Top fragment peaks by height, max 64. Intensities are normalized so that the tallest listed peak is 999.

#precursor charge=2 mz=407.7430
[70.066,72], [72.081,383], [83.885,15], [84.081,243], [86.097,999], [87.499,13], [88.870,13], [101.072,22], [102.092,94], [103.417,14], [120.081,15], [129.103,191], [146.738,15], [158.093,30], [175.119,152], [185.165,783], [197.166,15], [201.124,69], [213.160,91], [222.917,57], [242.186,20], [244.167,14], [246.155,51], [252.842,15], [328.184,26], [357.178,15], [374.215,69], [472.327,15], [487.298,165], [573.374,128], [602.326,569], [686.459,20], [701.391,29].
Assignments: 175.119 -> y1; 246.155 -> y2; 374.215 -> y3; 487.298 -> y4; 602.326 -> y5; 701.391 -> y6; 213.160 -> b2; 328.184 -> b3; 158.093 -> y1-NH3; 185.165 -> a2; 357.178 -> int DIQ; 72.081 -> imm V; 86.097 -> imm L/I; 101.072 -> imm Q
Peptide: LVDIQAR
Reliability: high
Next best: none close
PTMs: none
Elemental formula: C35H63N11O11
Theoretical neutral mass: 813.4709 Da
Intensity explained: 77%
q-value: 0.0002
From protein: Adenylosuccinate synthetase (BJF96_g2153, A0AA44WPW9)
Protein's organism: Verticillium dahliae
Precursor neutral mass: 813.471 Da
Residues whose order the peaks leave open: none

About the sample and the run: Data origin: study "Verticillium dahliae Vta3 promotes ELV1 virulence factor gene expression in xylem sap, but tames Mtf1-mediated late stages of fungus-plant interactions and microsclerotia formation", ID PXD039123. organism=Verticillium dahliae JR2. Sample conditions: strain: JR2; material: mycelium; medium: potato dextrose medium; time: 5 days growth; extract: GFP-Trap pull-down eluate. Enzymatic digestion was performed using trypsin. Instrument for these spectra: Q Exactive HF. Multiply charged fragments may be listed at their singly charged m/z, since the data were charge-deconvoluted.